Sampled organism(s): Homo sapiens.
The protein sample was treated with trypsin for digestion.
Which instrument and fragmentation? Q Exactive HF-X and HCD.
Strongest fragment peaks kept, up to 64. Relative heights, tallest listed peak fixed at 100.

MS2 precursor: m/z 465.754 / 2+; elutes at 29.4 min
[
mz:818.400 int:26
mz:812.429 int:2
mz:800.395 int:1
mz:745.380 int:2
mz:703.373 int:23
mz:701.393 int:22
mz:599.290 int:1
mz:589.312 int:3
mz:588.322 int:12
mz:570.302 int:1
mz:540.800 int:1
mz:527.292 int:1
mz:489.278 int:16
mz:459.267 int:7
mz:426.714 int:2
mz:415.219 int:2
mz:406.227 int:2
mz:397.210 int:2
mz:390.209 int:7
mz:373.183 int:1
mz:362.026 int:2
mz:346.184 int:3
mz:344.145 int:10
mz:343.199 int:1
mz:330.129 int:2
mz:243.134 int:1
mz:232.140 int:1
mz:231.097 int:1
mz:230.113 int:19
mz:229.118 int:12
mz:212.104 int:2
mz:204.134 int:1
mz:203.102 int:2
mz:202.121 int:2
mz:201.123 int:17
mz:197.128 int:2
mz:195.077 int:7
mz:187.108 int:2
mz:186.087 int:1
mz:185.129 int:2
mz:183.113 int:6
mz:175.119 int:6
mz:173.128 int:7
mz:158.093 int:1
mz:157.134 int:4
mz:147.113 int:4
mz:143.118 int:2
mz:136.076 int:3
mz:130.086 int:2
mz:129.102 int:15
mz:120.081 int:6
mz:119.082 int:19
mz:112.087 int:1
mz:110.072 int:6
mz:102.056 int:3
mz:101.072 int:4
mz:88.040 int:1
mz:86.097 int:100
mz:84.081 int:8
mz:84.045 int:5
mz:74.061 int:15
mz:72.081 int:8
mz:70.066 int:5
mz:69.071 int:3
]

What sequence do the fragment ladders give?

The precursor sits at m/z 465.754 with charge 2+, so the neutral mass is 929.493 Da.

Take water plus a proton (19.018) as the start and read the y series from the C-terminus:
y1 175.119: +156.101 = R
y2 232.140: +57.021 = G
y3 346.184: +114.044 = N
y4 459.267: +113.083 = L/I
y6 701.393: +242.126 = a gap consistent with E + L/I, or K + N
Step from the final y ion to the whole peptide (MH+): 229.11 = a gap consistent with Q + T

Reading from the N-terminal end, the b series starts at a proton (1.007):
b2 230.113: +229.106 = a gap consistent with Q + T
b3 343.199: +113.086 = L/I

Joining the ladders at b 343.199 and y 459.267: 129.04 = E

That gives [229.106]LELNGR; these steps do not settle the rest. Any L could be I.

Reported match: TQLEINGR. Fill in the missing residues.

229.106: TQ, 229.106 by calculation
Whole peptide: calculated 929.493 Da, measured 929.493.

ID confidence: confident
Peak labels: 74.061 a1; 84.045 imm(E-H2O); 86.097 imm(L/I); 101.072 imm(Q); 102.056 imm(E); 112.087 imm(R-NH3); 158.093 y1-NH3; 175.119 y1; 202.121 a2; 212.104 b2-H2O; 230.113 b2; 232.140 y2; 243.134 internal-LE; 343.199 b3; 346.184 y3; 406.227 y7-H2O²⁺; 459.267 y4; 570.302 y5-H2O; 701.393 y6; 812.429 y7-NH3
Probably mixed in: IDDVVNTR [z=2] - 229.118 b2; 344.145 b3; 390.209 y3; 489.278 y4; 703.373 y6; 818.400 y7